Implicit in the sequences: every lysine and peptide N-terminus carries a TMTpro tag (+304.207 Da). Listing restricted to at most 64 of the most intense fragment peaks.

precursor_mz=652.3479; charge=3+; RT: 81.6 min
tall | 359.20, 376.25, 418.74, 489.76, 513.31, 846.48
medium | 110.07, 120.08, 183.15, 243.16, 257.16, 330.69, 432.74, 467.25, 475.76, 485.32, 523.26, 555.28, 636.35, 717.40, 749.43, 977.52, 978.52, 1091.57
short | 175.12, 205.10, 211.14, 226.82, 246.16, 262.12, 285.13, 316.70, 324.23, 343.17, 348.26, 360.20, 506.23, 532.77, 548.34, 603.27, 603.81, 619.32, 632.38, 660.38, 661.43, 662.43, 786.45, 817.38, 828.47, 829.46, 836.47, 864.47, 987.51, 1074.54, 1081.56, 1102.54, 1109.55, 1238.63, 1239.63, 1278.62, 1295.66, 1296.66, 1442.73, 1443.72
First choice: AHFGFNMPILYNAR
Assignment confidence: firm
Next best: none in contention
Precursor mass error: +0.5 ppm
Share of listed intensity explained: 85%
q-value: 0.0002
Order taken from the database: none
Explained peaks: 175.12 -> y1+, 246.16 -> y2+, 360.20 -> y3+, 523.26 -> y4+, 636.35 -> y5+, 749.43 -> y6+, 846.48 -> y7+, 977.52 -> y8+, 1091.57 -> y9+, 1238.63 -> y10+, 1295.66 -> y11+, 1442.73 -> y12+, 376.25 -> b1+, 513.31 -> b2+, 257.16 -> b2++, 660.38 -> b3+, 330.69 -> b3++, 717.40 -> b4+, 359.20 -> b4++, 864.47 -> b5+, 432.74 -> b5++, 978.52 -> b6+, 489.76 -> b6++, 1109.55 -> b7+, 555.28 -> b7++, 603.81 -> b8++, 343.17 -> y3-NH3+, 506.23 -> y4-NH3+, 619.32 -> y5-NH3+, 829.46 -> y7-NH3+, 1074.54 -> y9-NH3+, 1278.62 -> y11-NH3+, 348.26 -> a1+, 485.32 -> a2+, 632.38 -> a3+, 836.47 -> a5+, 1081.56 -> a7+, 183.15 -> int. PI-CO, 205.10 -> int. FG, 211.14 -> int. PI, 262.12 -> int. FN, 285.13 -> int. HF, 324.23 -> int. PIL, 110.07 -> imm H, 120.08 -> imm F, 1239.63 -> y10+ iso1, 1296.66 -> y11+ iso1

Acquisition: The proteins underwent trypsin digestion. Note that the instrument was Orbitrap Fusion Lumos.